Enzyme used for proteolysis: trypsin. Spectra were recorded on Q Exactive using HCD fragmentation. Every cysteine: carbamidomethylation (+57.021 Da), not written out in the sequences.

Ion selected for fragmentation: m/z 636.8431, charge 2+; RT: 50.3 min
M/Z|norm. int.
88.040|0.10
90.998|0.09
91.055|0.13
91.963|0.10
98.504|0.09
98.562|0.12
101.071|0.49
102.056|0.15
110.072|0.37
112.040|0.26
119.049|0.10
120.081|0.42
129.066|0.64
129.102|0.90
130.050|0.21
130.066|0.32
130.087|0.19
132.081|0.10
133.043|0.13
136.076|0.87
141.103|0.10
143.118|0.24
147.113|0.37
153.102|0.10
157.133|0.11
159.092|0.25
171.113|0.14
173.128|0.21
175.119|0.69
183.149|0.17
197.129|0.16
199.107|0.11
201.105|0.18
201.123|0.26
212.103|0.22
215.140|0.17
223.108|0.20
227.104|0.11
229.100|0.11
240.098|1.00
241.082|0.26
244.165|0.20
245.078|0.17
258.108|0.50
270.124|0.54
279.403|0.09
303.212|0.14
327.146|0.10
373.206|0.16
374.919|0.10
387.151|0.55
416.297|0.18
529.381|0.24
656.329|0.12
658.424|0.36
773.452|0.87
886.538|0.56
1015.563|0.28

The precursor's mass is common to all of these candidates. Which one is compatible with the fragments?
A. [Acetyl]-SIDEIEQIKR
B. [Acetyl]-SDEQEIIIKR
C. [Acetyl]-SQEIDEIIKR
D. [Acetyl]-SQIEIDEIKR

C
b and y ions with a match: 4 for A, 6 for B, 11 for C and 7 for D.

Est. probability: 99%
Assigned peaks: D immonium 88.040; Q immonium 101.071; a1 102.056; b1 130.050; y1 175.119; b2-H2O 240.098; b2-NH3 241.082; b2 258.108; y2 303.212; b3 387.151; y3 416.297; y4 529.381; y5 658.424; y6 773.452; y7 886.538; y8 1015.563